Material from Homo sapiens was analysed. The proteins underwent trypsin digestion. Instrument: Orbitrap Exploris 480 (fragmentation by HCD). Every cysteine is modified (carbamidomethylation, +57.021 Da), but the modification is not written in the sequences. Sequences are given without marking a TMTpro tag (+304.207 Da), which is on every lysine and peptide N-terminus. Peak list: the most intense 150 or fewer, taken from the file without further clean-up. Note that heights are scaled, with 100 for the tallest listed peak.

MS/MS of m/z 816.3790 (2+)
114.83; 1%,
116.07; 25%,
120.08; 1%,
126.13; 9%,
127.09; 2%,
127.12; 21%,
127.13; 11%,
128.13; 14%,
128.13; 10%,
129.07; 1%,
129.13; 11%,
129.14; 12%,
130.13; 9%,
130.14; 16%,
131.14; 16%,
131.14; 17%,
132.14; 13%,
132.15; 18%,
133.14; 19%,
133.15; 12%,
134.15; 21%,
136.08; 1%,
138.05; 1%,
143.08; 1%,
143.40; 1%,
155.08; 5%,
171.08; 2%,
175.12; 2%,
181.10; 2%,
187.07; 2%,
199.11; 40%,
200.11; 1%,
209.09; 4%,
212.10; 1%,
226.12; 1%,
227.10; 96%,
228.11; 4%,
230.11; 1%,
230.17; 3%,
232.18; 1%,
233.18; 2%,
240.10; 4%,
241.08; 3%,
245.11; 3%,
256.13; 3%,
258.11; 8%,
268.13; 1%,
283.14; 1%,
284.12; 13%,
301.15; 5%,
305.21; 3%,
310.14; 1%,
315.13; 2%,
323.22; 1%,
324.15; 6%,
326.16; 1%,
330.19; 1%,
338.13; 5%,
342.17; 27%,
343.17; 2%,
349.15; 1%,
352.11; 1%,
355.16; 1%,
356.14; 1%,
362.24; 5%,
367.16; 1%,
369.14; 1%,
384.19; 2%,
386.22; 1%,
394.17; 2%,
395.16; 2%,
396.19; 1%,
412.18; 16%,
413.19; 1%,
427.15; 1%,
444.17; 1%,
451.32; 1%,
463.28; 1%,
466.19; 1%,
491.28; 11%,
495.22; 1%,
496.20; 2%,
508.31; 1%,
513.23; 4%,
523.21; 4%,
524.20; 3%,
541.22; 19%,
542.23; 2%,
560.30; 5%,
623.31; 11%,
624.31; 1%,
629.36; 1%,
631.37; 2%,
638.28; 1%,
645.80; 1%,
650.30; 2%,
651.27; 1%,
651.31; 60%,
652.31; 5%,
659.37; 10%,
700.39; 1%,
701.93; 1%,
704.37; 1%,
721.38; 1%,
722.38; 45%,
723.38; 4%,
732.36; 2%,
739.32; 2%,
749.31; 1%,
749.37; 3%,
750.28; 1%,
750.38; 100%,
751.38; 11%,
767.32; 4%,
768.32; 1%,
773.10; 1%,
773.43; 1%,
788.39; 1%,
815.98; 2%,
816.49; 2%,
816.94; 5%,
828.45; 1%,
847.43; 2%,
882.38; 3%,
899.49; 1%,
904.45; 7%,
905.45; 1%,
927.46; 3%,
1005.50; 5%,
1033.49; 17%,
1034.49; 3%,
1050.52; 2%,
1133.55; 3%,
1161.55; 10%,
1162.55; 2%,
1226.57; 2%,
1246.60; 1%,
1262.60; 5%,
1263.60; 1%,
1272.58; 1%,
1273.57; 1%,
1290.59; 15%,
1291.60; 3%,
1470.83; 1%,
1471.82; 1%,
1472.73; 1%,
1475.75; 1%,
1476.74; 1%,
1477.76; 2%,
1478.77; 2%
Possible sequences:
1. GECVPGEQEPEP (99%)
Theoretical neutral mass: 1630.7469 Da
Mass error: -2.1 ppm
Backbone bonds with an ion: 11 of 11
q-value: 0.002
From protein: Protein AMBP (AMBP, P02760)
Taxon: Homo sapiens
Peptide ends: one end was not made by the enzyme
Residues whose order the peaks leave open: none
Marked peaks: {"116.07": "y1", "126.13": "tag reporter", "127.09": "int. PG-CO", "127.12": "tag reporter", "127.13": "tag reporter", "128.13": "tag reporter", "128.13": "tag reporter", "129.13": "tag reporter", "129.14": "tag reporter", "130.13": "tag reporter", "130.14": "tag reporter", "131.14": "tag reporter", "131.14": "tag reporter", "132.14": "tag reporter", "132.15": "tag reporter", "133.14": "tag reporter", "133.15": "tag reporter", "134.15": "tag reporter", "155.08": "int. PG", "187.07": "int. GE", "227.10": "y2-H2O", "228.11": "y2-H2O isotope", "230.11": "int. EQ-CO", "240.10": "int. EQ-H2O", "245.11": "y2", "258.11": "int. EQ", "284.12": "int. PGE", "305.21": "tag ion", "315.13": "int. GEQ", "324.15": "y3-H2O", "338.13": "int. EPE-H2O", "342.17": "y3", "343.17": "y3 isotope", "355.16": "int. QEP", "356.14": "int. EPE", "362.24": "b1", "412.18": "int. PGEQ", "413.19": "int. PGEQ isotope", "444.17": "int. GEQE", "463.28": "a2", "491.28": "b2", "541.22": "int. PGEQE", "542.23": "int. PGEQE isotope", "623.31": "a3", "624.31": "a3 isotope", "638.28": "int. PGEQEP", "651.31": "b3", "652.31": "b3 isotope", "722.38": "a4", "723.38": "a4 isotope", "732.36": "b4-H2O", "750.38": "b4", "751.38": "b4 isotope", "767.32": "y7-H2O", "768.32": "y7-H2O isotope", "847.43": "b5", "882.38": "y8", "904.45": "b6", "905.45": "b6 isotope", "1005.50": "a7", "1033.49": "b7", "1034.49": "b7 isotope", "1133.55": "a8", "1161.55": "b8", "1162.55": "b8 isotope", "1262.60": "a9", "1263.60": "a9 isotope", "1272.58": "b9-H2O", "1273.57": "b9-NH3", "1290.59": "b9", "1291.60": "b9 isotope"}